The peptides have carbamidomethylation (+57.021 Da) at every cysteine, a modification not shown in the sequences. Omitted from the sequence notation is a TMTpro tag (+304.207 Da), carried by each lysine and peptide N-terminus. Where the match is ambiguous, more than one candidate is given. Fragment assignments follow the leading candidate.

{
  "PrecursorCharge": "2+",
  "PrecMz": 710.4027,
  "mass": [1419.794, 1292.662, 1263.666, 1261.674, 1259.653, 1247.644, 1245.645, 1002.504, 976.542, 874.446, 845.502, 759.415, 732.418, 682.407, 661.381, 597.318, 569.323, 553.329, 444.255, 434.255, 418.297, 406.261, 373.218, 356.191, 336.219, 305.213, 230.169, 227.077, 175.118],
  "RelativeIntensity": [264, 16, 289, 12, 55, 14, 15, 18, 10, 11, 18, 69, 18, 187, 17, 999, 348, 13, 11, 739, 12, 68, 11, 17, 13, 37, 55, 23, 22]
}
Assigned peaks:
y1 +R	175.118
y3 +PT	373.218
y4 +A	444.255
y7 +AIM	759.415
y8 +D	874.446
y9 +Q	1002.504
b1 +L	418.297
b3 +QD	661.381
b4 +A	732.418
b5 +I	845.502
b6 +M	976.542
y3-NH3	356.191
parent	1419.794
whole tag	305.213
Possible sequences:
1) LQDAIMAPTR 90%
Modified residues: only the fixed ones
Chemical formula: C55[13C]7H107N15[15N]2O18S
Calculated monoisotopic mass: 1418.7876 Da
Intensity explained: 16%
Bond coverage: 8 of 9
Order not fixed by the main ion series: P8-T9

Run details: Enzymatic digestion was performed using trypsin. Instrument for these spectra: Orbitrap Exploris 480. Peaks come from MaxQuant's processed lists, in which most multiply charged fragments are given as 1+.